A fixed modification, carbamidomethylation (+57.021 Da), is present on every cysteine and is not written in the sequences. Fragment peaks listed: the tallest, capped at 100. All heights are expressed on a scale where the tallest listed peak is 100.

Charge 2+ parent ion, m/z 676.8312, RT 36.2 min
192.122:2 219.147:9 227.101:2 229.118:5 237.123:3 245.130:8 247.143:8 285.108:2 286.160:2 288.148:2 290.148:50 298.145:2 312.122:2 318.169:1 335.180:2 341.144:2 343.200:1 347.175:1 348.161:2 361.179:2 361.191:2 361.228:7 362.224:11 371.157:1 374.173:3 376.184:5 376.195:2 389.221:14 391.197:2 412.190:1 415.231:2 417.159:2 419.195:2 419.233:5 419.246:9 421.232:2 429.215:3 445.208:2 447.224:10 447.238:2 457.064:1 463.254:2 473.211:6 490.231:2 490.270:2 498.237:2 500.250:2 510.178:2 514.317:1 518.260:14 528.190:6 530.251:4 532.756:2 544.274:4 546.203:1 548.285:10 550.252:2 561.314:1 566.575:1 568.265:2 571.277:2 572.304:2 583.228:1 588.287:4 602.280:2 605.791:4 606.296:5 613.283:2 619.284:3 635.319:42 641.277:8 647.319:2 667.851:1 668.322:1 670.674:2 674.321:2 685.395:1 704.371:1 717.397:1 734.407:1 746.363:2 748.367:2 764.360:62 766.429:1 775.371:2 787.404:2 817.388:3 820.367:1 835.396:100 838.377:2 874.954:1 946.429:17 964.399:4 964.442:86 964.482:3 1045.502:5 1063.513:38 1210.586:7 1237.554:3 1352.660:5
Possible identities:
- AAFVEAQ(+0.98)SELMR - secure
Mods: deamidation on Q7
Mass error: +2.7 ppm
Matched intensity: 75%
Bond coverage: 8 of 11
Protein's organism: Caulobacter vibrioides
Stretches of unproven order: L10-R12
Labelled peaks: 419.25 = y(3), 548.29 = y(4), 635.32 = y(5), 764.36 = y(6), 835.40 = y(7), 964.44 = y(8), 1063.51 = y(9), 1210.59 = y(10), 605.79 = y(10) 2+, 290.15 = b(3), 389.22 = b(4), 518.26 = b(5), 288.15 = y(2)-H2O, 746.36 = y(6)-H2O, 374.17 = y(6)-NH3 2+, 817.39 = y(7)-H2O, 946.43 = y(8)-H2O, 1045.50 = y(9)-H2O, 500.25 = b(5)-H2O, 571.28 = b(6)-H2O, 490.27 = a(5), 668.32 = prec-NH3 2+, 1352.66 = prec, 229.12 = VE internal, 245.13 = LM internal, 247.14 = FV internal, 376.18 = FVE internal, 417.16 = EAQ(+0.98)S internal, 447.22 = AFVE internal, 606.30 = y(10) 2+ isotope

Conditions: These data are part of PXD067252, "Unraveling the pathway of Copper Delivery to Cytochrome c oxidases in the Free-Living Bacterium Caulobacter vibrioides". Material from Caulobacter vibrioides NA1000 was analysed. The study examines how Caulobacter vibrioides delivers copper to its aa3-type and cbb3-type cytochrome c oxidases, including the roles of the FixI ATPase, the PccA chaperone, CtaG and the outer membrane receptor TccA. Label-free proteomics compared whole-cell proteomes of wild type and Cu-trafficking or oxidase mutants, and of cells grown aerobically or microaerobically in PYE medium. Proteolysis was carried out with trypsin. Run on timsTOF Pro.